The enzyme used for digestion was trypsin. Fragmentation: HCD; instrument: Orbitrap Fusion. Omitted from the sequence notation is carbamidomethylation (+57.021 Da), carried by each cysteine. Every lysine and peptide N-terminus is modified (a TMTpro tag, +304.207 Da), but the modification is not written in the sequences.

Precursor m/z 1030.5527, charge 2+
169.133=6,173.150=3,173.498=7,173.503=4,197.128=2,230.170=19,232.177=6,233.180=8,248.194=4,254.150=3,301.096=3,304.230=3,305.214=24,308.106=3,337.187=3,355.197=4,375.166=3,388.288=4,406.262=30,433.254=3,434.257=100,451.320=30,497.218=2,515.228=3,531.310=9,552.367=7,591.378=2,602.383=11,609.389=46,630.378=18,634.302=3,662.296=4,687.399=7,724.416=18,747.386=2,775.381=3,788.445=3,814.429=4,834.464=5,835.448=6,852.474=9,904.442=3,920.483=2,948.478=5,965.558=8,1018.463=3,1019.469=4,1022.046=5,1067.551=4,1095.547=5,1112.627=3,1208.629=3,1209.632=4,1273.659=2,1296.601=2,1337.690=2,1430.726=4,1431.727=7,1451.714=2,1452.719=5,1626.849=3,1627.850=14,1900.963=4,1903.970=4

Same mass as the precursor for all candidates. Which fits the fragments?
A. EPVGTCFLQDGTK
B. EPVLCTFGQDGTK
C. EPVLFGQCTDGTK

The answer is A. Count the b and y ions that match: 18 for A, 12 for B and 10 for C.

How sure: 99%
Peak assignments: 169.133 internal PV-CO | 197.128 internal PV | 254.150 internal PVG | 305.214 intact tag | 308.106 internal CF | 355.197 internal PVGT | 406.262 a1 | 434.257 b1 | 451.320 y1 | 515.228 internal PVGTC | 531.310 b2 | 552.367 y2 | 591.378 y3-H2O | 602.383 a3 | 609.389 y3 | 630.378 b3 | 662.296 internal PVGTCF | 687.399 b4 | 724.416 y4 | 788.445 b5 | 834.464 y5-H2O | 835.448 y5-NH3 | 852.474 y5 | 920.483 a6 | 948.478 b6 | 965.558 y6 | 1022.046 p-NH3 2+ | 1067.551 a7 | 1095.547 b7 | 1112.627 y7 | 1208.629 b8 | 1209.632 b8 isotope | 1430.726 y10 | 1431.727 y10 isotope | 1451.714 b10 | 1626.849 y12